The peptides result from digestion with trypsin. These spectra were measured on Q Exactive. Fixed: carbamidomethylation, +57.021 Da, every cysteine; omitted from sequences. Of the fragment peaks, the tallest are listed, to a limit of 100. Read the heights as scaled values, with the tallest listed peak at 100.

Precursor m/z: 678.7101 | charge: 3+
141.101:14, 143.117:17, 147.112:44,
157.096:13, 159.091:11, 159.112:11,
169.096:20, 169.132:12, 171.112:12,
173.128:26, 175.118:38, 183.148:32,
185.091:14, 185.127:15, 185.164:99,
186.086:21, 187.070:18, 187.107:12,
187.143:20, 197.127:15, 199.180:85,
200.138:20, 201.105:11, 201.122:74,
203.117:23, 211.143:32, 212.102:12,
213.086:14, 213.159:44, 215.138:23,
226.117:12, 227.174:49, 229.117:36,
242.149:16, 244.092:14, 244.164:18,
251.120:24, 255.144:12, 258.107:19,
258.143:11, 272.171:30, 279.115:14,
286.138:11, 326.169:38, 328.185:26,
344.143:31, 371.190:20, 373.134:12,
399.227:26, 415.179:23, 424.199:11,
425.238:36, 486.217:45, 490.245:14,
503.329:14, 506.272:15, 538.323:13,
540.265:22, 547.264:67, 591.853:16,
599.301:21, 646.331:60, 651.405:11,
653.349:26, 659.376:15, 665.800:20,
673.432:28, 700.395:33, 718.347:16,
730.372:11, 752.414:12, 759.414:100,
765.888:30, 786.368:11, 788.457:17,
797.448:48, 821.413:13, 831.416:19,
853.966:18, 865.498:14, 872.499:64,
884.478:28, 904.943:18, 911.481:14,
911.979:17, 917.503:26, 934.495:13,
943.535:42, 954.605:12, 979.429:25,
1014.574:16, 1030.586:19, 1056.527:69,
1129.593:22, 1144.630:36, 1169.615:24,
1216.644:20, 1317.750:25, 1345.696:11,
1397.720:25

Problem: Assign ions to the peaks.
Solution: 147.112 y1, 700.395 y7, 797.448 y8, 399.227 y8(2+), 884.478 y9, 1056.527 y11, 1169.615 y12, 1397.720 y14, 853.966 y17(2+), 911.481 y18(2+), 213.159 b2, 328.185 b3, 425.238 b4, 538.323 b5, 752.414 b7, 865.498 b8, 258.143 y5-17(2+), 185.164 a2, 258.107 internal-AAD, 286.138 internal-LGD, 326.169 internal-DPL, 651.405 internal-PLVDLL, 911.979 y18(2+) iso1

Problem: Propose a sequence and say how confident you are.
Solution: IVDPLVDLLGDSPPAADAKK [high]
Likely also present: DIDAAILVGSMPR (2+), giving 175.118 y1, 229.117 b2, 272.171 y2, 344.143 b3, 415.179 b4, 486.217 b5, 490.245 y4, 547.264 y5, 599.301 b6, 646.331 y6, 759.414 y7, 872.499 y8, 943.535 y9, 1014.574 y10, 1129.593 y11